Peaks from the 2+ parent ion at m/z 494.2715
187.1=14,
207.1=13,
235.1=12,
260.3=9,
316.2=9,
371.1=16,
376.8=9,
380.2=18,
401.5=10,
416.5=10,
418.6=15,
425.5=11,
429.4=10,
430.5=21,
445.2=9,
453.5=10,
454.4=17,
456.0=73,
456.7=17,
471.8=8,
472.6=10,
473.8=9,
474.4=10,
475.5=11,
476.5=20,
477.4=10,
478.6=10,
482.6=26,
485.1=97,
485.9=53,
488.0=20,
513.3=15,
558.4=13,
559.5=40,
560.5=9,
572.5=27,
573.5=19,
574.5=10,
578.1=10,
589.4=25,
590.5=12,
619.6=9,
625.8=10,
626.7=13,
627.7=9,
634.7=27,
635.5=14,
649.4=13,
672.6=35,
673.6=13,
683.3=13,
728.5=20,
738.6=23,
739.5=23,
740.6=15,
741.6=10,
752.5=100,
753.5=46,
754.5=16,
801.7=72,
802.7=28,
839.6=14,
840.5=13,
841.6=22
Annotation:
y2 +LK	260.3
y4 +GI	430.5
y5 +E	559.5
y6 +I	672.6
y7 +E	801.7
b3 +GEE	316.2
b4 +I	429.4
b5 +E	558.4
b7 +GI	728.5
b8 +L	841.6
p-H2O^2+	485.1
y5 13C	560.5
y6 13C	673.6
y7 13C	802.7
Peptide: GEEIEGILK
Estimated confidence: 99%
Other candidates: none found
Elemental formula: C43H74N10O16
Error: +0.0 ppm
Observed mass: 986.528 Da

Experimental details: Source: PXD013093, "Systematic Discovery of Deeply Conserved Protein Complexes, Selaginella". Sample: Selaginella moellendorffii. Conditions of this sample: run type: fraction series; material: green tissue; extract: native protein extract, size exclusion chromatography; fraction: SEC fraction 12. Peptides were produced with trypsin as the protease. MS/MS acquired on Orbitrap Fusion Lumos. MS2 resolution: low (0.5 m/z tolerance).